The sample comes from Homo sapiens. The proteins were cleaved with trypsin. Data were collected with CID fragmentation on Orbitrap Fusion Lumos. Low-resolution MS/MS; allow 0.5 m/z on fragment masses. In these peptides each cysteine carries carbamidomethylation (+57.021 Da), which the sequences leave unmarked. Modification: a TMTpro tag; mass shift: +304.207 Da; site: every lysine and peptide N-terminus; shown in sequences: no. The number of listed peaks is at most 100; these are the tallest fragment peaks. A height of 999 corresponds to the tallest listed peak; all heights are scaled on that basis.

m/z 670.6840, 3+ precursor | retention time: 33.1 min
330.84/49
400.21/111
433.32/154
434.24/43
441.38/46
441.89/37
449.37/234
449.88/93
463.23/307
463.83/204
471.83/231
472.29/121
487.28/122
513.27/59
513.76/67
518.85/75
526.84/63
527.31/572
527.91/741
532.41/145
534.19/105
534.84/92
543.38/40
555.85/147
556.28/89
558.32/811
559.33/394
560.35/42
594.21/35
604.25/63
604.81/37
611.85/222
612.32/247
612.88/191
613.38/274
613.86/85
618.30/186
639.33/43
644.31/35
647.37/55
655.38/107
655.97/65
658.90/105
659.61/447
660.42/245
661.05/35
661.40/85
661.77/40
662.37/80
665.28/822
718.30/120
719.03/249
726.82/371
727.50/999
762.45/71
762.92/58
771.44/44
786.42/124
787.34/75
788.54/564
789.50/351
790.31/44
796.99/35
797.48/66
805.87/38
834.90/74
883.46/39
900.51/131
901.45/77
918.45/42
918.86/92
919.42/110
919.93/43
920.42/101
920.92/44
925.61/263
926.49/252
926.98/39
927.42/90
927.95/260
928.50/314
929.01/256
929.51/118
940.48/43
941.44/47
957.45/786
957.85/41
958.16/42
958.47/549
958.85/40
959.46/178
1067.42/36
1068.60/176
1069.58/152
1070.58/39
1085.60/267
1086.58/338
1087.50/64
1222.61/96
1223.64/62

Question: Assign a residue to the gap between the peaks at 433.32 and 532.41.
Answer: Measured gap 99.09 versus residue mass 99.07: a match to valine (V).

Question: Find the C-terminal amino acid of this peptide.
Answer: The residue is arginine (R).

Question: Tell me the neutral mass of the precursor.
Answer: 2009.030 Da, from (m/z − 1.00728) × 3.

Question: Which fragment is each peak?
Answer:
400.21	y4
433.32	b1
434.24	b1 13C
463.23	b5²⁺
487.28	y5
532.41	b2
543.38	y11²⁺
555.85	b7²⁺
558.32	y6
559.33	y6 13C
611.85	y12²⁺
655.38	y7-H2O
726.82	b10²⁺
762.45	b11²⁺
771.44	b4-NH3
786.42	y8
787.34	y8 13C
788.54	b4
900.51	y9
901.45	y9 13C
925.61	b5
940.48	y10-NH3
957.45	y10
1085.60	y11
1222.61	y12
1223.64	y12 13C

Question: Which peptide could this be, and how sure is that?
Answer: QVQQHQGNLDASGPAR
Probability: 0.99
Alternatives: none found

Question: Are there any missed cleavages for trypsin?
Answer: Missed cleavages: none.

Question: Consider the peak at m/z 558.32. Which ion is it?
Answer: It is y6 at m/z 558.32: the last 6 residues (ASGPAR), charge 1+.

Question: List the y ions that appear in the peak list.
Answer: y4, y5, y6, y8, y9, y10, y11 and y12.

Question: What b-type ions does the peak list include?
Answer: b1, b2, b4, b5, b7, b10 and b11.